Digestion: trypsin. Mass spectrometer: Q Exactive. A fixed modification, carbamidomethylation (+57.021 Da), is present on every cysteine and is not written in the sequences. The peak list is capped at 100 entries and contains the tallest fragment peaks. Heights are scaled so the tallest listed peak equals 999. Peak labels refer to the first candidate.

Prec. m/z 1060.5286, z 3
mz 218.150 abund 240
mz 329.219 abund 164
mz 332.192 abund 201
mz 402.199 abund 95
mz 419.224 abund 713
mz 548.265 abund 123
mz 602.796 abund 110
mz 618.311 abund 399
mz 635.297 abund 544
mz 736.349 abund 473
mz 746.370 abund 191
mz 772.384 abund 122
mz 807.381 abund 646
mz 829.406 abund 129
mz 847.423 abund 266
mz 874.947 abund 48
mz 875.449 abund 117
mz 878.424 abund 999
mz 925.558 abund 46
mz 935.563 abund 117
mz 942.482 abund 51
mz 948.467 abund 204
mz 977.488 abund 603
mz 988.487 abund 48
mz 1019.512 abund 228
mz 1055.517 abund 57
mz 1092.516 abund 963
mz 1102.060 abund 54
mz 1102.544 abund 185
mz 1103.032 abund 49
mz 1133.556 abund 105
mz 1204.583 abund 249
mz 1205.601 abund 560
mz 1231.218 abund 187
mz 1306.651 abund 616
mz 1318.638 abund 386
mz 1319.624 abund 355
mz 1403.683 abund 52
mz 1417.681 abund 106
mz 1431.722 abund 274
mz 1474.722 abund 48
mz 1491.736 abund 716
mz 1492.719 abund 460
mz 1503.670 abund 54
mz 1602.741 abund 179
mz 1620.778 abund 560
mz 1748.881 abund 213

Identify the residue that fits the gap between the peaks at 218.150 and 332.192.
Here the gap is 114.042, a match for asparagine (N) with its residue mass of 114.043.

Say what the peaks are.
218.150	y2
332.192	y3
419.224	y4
548.265	y5
635.297	y6
736.349	y7
807.381	y8
878.424	y9
977.488	y10
1092.516	y11
1205.601	y12
1306.651	y13
1491.736	y15
1620.778	y16
1748.881	y17
874.947	y17(2+)
988.487	y19(2+)
329.219	b3
618.311	b6
746.370	b7
847.423	b8
948.467	b9
1019.512	b10
1133.556	b11
1204.583	b12
602.796	b12(2+)
1318.638	b13
1431.722	b14
1102.060	b21(2+)
402.199	y4-NH3
1417.681	y14-NH3
1474.722	y15-NH3
1602.741	y16-H2O
829.406	b8-H2O

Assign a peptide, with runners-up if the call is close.
KSISSDQTTANANIKEGQTIDVAATSESNAK, 99%

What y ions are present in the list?
y2, y3, y4, y5, y6, y7, y8, y9, y10, y11, y12, y13, y15, y16, y17 and y19.

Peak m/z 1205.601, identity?
The signal at m/z 1205.601 is annotated y12: the last 12 residues (IDVAATSESNAK), charge 1+.

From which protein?
Ras-related protein RABA2a (RABA2A, O04486), residues 180 to 210; it is shared, with other genes numbering 1.

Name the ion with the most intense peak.
The peak at m/z 878.424 is the ion y9, which here means the last 9 residues (AATSESNAK), charge 1+.